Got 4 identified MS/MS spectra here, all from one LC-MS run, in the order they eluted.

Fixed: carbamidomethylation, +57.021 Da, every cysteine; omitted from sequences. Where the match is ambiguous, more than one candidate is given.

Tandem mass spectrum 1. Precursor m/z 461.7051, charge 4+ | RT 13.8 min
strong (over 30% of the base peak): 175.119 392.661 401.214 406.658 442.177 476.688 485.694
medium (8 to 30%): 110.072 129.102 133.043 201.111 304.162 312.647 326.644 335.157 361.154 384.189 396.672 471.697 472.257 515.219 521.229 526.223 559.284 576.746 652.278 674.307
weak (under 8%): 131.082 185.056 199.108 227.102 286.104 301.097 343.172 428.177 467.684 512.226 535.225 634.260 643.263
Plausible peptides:
1) RADGDHCASVTDSAPER | 99%
Explained intensity: 78%
Observed mass: 1842.791 Da
Peak identities: y1 at 175.119, y2 at 304.162, y3 at 401.214, y3++ at 201.111, y5 at 559.284, y6 at 674.307, b3 at 343.172, b5 at 515.219, b6 at 652.278, b6++ at 326.644, b7++ at 406.658, b8++ at 442.177, b9++ at 485.694, b10++ at 535.225, b12++ at 643.263, y3-NH3 at 384.189, b9-H2O++ at 476.688, b10-H2O++ at 526.223, b11-H2O++ at 576.746, internal-PE-CO at 199.108, internal-PE at 227.102, immonium H at 110.072, immonium C(cam) at 133.043

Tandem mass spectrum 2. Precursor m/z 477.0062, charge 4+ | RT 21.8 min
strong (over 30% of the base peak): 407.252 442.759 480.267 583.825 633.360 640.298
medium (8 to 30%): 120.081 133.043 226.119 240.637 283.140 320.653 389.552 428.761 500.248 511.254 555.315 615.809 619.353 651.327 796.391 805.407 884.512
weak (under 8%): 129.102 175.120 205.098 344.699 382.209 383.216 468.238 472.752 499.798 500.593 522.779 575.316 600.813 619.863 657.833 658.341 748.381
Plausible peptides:
1) RLHPPSPVPQGVCPAHR | 99%
Explained intensity: 80%
Observed mass: 1903.996 Da
Peak identities: y1 at 175.120, y3 at 383.216, y4 at 480.267, y4++ at 240.637, y5 at 640.298, y5++ at 320.653, y7 at 796.391, y9++ at 511.254, b3 at 407.252, b6++ at 344.699, b8 at 884.512, b8++ at 442.759, b10++ at 555.315, b11++ at 583.825, b11+++ at 389.552, b12++ at 633.360, b11-NH3++ at 575.316, parent-NH3++++ at 472.752, internal-PQ at 226.119, internal-PQG at 283.140, internal-VPQG at 382.209, immonium C(cam) at 133.043

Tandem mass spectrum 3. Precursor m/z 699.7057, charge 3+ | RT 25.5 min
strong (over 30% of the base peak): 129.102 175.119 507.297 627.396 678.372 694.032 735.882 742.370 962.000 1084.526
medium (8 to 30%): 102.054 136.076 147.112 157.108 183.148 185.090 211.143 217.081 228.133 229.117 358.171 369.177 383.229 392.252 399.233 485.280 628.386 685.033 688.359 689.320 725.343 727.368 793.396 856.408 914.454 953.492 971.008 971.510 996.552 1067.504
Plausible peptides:
1) RLELDDNLDTERPVQKR | 99%
Explained intensity: 78%
Observed mass: 2096.095 Da
Peak identities: y1 at 175.119, y5 at 627.396, y6++ at 392.252, y8++ at 507.297, y11++ at 678.372, y12++ at 735.882, y13++ at 793.396, y15++ at 914.454, y16++ at 971.008, b3 at 399.233, b6 at 742.370, b7 at 856.408, b9 at 1084.526, b16++ at 962.000, y1-H2O at 157.108, y8-NH3 at 996.552, y12-NH3++ at 727.368, b6-NH3 at 725.343, b9-NH3 at 1067.504, b16-NH3++ at 953.492, parent-NH3+++ at 694.032, internal-DT at 217.081, internal-NL at 228.133, internal-LD at 229.117, immonium E at 102.054, y16++ isotope at 971.510

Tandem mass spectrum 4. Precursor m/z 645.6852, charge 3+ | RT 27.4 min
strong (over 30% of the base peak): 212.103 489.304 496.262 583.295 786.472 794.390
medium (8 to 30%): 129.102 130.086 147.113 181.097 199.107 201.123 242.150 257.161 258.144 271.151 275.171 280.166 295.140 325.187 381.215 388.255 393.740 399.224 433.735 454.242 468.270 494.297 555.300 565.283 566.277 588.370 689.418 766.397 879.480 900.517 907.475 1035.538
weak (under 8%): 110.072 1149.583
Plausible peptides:
1) RNPQSPNLQNPTVTLQK | 99%
Explained intensity: 90%
Observed mass: 1934.034 Da
Peak identities: y1 at 147.113, y2 at 275.171, y3 at 388.255, y4 at 489.304, y5 at 588.370, y6 at 689.418, y7 at 786.472, y7++ at 393.740, y8 at 900.517, b2 at 271.151, b4 at 496.262, b5 at 583.295, b7 at 794.390, b8 at 907.475, b8++ at 454.242, b9 at 1035.538, b10 at 1149.583, y1-H2O at 129.102, y1-NH3 at 130.086, y2-H2O at 257.161, y2-NH3 at 258.144, b5-H2O at 565.283, a4 at 468.270, a5 at 555.300, a7 at 766.397, a8 at 879.480, internal-PT-H2O at 181.097, internal-PT at 199.107, internal-TV at 201.123, internal-NP at 212.103, internal-LQ at 242.150, internal-PNL at 325.187, internal-PTVT at 399.224

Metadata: Sample conditions: run type: standard. MS/MS fragmentation: HCD. No biological sample was used; the peptides were synthesised.